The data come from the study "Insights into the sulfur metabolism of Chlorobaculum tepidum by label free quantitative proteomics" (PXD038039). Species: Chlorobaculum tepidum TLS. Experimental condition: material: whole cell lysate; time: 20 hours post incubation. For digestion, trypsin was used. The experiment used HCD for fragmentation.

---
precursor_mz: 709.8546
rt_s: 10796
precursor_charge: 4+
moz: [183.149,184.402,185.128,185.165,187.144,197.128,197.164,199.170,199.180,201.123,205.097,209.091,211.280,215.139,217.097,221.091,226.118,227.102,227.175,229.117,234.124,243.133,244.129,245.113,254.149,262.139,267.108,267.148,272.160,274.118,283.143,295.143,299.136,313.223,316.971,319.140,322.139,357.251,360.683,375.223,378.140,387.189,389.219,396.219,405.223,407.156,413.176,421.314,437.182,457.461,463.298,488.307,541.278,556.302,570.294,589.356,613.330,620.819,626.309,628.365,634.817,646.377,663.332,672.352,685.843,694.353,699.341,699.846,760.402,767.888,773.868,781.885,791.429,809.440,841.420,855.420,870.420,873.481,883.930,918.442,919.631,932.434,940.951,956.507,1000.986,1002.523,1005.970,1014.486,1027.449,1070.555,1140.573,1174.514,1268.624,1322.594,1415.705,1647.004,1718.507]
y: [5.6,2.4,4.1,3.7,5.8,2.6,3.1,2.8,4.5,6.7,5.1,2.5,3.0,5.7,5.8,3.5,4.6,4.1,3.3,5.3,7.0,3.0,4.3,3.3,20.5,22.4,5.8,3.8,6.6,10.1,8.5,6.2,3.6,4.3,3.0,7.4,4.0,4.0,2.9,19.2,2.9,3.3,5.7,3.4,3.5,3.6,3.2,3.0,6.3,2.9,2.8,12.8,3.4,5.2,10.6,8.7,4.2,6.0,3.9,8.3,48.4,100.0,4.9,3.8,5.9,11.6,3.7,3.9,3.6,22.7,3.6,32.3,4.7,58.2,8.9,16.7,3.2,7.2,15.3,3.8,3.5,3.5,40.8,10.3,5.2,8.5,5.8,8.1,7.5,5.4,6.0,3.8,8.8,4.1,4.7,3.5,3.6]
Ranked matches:
1. KIAENGFIEHEFFFGNFYGTLLDK | almost certain, 99%
Mods: none | Formula: C136H190N30O37 | Theoretical neutral mass: 2835.3908 Da | Error: -0.5 ppm | Cleavages seen: 18 of 23 | Precursor neutral mass: 2835.389 Da
Peaks accounted for: {"int. IA": 185.128, "int. TL-CO": 187.144, "int. TL-H2O": 197.128, "int. LL-CO": 199.180, "int. LD-CO": 201.123, "int. GF": 205.097, "int. TL": 215.139, "int. YG": 221.091, "int. LL": 227.175, "int. LD": 229.117, "int. IE": 243.133, "y2-H2O": 244.129, "y2-NH3": 245.113, "int. GTL-H2O": 254.149, "y2": 262.139, "int. EH": 267.108, "int. FF-CO": 267.148, "int. GTL": 272.160, "int. FF": 295.143, "b3": 313.223, "int. NGF": 319.140, "int. YGT": 322.139, "y3": 375.223, "y7-H2O(2+)": 396.219, "y7(2+)": 405.223, "y4": 488.307, "b10(2+)": 570.294, "y5": 589.356, "b6": 613.330, "b11-NH3(2+)": 626.309, "y6-H2O": 628.365, "b11(2+)": 634.817, "y6": 646.377, "b12-H2O(2+)": 699.341, "b12-H2O(2+) 13C": 699.846, "b7": 760.402, "b13(2+)": 781.885, "y7-H2O": 791.429, "y7": 809.440, "b14(2+)": 855.420, "b8": 873.481, "b15(2+)": 883.930, "b16-NH3(2+)": 932.434, "b16(2+)": 940.951, "y8": 956.507, "b9": 1002.523, "b17-NH3(2+)": 1005.970, "b17(2+)": 1014.486, "y9": 1070.555, "b11": 1268.624, "b12": 1415.705}